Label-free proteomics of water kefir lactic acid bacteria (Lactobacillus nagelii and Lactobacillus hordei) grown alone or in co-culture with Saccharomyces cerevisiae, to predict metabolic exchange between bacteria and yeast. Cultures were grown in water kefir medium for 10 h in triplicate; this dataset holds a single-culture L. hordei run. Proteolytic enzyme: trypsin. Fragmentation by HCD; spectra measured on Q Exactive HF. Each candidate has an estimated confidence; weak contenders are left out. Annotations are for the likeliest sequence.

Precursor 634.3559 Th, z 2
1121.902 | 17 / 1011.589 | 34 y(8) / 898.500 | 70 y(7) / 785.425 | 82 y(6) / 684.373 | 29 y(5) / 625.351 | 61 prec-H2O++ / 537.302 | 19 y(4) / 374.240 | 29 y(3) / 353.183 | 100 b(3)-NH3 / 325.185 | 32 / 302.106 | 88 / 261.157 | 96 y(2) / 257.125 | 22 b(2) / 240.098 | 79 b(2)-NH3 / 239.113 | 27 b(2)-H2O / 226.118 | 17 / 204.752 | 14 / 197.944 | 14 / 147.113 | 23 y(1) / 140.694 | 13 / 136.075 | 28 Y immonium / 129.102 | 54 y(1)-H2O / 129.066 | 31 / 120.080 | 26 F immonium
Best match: QQILTFYINK
Conf.: 99%
Formula: C60H94N14O16; Calculated mass: 1266.6972 Da; Precursor error: +0.0 ppm; Intensity explained: 78%; Backbone bonds with an ion: 8 of 9; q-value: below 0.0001; Protein: Carboxypeptidase (BSQ49_07200, A0A3S6QPQ1); Location: 188-197; Species: Liquorilactobacillus hordei; Observed mass: 1266.697 Da; Residues whose order the peaks leave open: none